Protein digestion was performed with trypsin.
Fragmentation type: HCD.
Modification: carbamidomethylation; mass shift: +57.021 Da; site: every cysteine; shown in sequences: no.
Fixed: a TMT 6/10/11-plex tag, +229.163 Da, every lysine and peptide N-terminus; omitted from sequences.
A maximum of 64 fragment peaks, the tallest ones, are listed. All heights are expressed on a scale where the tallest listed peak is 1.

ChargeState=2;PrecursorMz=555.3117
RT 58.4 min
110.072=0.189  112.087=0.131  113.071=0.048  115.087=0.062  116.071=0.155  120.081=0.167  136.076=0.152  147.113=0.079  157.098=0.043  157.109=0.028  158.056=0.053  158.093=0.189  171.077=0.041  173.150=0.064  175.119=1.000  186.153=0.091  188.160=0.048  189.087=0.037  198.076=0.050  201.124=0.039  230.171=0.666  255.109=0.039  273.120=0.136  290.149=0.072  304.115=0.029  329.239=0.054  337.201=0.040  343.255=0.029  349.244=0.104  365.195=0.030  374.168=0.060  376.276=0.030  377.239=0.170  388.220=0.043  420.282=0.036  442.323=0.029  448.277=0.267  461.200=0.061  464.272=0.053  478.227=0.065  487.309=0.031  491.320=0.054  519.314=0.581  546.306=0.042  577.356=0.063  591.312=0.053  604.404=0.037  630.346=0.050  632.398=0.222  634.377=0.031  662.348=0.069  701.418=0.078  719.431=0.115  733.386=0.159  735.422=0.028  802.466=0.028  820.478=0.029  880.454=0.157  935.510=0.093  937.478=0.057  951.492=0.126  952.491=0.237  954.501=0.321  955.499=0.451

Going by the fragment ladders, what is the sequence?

Precursor neutral mass is 1108.609 Da (m/z 555.3117, charge state 2+).

y-ion ladder, read starting at the C-terminus, from H2O plus a proton (19.018):
y1 175.119: +156.101 = R
y2 290.149: +115.030 = D
y4 478.227: +188.078 = a gap consistent with G + M, or S + T
y5 591.312: +113.085 = L/I
y6 662.348: +71.036 = A
y7 733.386: +71.038 = A
Remaining mass between the last y ion and MH+: 376.23 = F with the terminal +229.16

The b-ion series, read from the N-terminus, with a start of 1.007 (one proton):
b1 377.239: +376.232 = F with the terminal +229.16
b2 448.277: +71.038 = A
b3 519.314: +71.037 = A
b4 632.398: +113.084 = L/I
b5 719.431: +87.033 = S
b6 820.478: +101.047 = T
b7 935.510: +115.032 = D
Remaining mass between the last b ion and MH+ - H2O: 156.10 = R

Peptide match FAAISTDR; calc. mass 1108.608 Da. Telling L from I takes more than these masses.

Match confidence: 0.99
Identified fragments:
175.119: y1+
230.171: cleaved tag
519.314: b3+
448.277: b2+
632.398: b4+
158.093: y1-NH3+
377.239: b1+
120.081: imm. F
733.386: y7+
273.120: y2-NH3+
112.087: imm. R-NH3
719.431: b5+
349.244: a1+
935.510: b7+
701.418: b5-H2O+
290.149: y2+
662.348: y6+
478.227: y4+
461.200: y4-NH3+
374.168: y3-NH3+
491.320: a3+
591.312: y5+
546.306: p-H2O++
171.077: int. ST-H2O
201.124: int. IS
189.087: int. ST
604.404: a4+
420.282: a2+
820.478: b6+
304.115: int. STD
157.109: y1-H2O+
802.466: b6-H2O+